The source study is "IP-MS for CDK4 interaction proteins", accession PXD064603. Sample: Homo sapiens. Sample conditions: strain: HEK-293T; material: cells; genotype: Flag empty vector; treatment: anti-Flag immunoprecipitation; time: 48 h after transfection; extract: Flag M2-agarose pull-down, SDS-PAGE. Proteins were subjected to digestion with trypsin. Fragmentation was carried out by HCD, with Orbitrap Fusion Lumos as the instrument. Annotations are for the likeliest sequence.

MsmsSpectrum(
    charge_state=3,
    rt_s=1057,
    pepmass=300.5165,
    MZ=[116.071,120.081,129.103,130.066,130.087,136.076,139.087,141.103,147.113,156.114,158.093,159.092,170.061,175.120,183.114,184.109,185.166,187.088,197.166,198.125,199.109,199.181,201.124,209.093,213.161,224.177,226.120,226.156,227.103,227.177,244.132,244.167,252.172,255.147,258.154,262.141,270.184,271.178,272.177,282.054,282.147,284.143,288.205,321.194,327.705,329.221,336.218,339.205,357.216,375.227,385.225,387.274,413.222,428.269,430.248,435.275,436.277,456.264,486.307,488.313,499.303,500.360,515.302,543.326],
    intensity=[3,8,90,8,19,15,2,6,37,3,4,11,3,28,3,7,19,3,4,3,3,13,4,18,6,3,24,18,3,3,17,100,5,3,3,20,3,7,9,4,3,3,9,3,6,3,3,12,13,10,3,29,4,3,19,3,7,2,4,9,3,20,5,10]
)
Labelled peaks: [(129.103, "y1-H2O"), (130.087, "y1-NH3"), (147.113, "y1"), (159.092, "imm W"), (201.124, "a2"), (226.156, "y2-H2O"), (244.167, "y2"), (327.705, "y5-NH3 2+"), (329.221, "a3"), (336.218, "y5 2+"), (339.205, "b3-H2O"), (357.216, "b3"), (413.222, "y3-NH3"), (428.269, "int KIW"), (430.248, "y3"), (543.326, "y4")]
Candidates, best first:
  LDKIWPK (about even)
  IDKIWPK (about even)
Measured neutral mass: 898.528 Da